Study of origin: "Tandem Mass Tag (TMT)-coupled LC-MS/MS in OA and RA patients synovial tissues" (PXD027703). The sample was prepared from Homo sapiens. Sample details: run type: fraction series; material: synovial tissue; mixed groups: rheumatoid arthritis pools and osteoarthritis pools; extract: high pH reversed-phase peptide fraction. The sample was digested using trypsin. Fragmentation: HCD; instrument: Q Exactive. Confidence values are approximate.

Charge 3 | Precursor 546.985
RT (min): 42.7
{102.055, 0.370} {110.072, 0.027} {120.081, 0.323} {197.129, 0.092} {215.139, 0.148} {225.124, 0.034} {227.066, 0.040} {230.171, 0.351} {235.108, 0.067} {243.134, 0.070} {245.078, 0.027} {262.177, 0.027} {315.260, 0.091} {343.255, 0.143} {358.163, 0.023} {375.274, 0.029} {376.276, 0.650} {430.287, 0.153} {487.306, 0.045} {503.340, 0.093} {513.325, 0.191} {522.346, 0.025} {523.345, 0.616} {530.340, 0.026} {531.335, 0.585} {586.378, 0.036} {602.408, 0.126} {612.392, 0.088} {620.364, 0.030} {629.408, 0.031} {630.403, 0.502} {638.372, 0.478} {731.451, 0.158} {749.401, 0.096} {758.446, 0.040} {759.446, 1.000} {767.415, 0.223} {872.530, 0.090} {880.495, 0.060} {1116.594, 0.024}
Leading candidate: [TMT6plex]-ISTVELEDFK[TMT6plex] 0.99
Modified residues: a TMT 6/10/11-plex tag on the N-terminus and a TMT 6/10/11-plex tag on K10 | Chemical formula: C69[13C]8H125N13[15N]2O23 | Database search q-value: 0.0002 | Organism: Homo sapiens | Order taken from the database: none
Ions assigned: {"759.45": "b5", "376.28": "y1", "523.35": "y2", "531.34": "b3", "630.40": "b4", "638.37": "y3", "102.06": "imm(E)", "230.17": "cleaved tag", "120.08": "imm(F)", "767.42": "y4", "513.33": "b3-H2O", "731.45": "a5", "430.29": "b2", "215.14": "internal EL-CO", "343.26": "b1", "602.41": "a4", "749.40": "y4-H2O", "503.34": "a3", "315.26": "a1", "872.53": "b6", "612.39": "b4-H2O", "243.13": "internal EL", "880.50": "y5", "227.07": "internal ED-H2O", "225.12": "internal EL-H2O", "620.36": "y3-H2O", "245.08": "internal ED", "262.18": "y2++", "1116.59": "b8", "358.16": "internal LED"}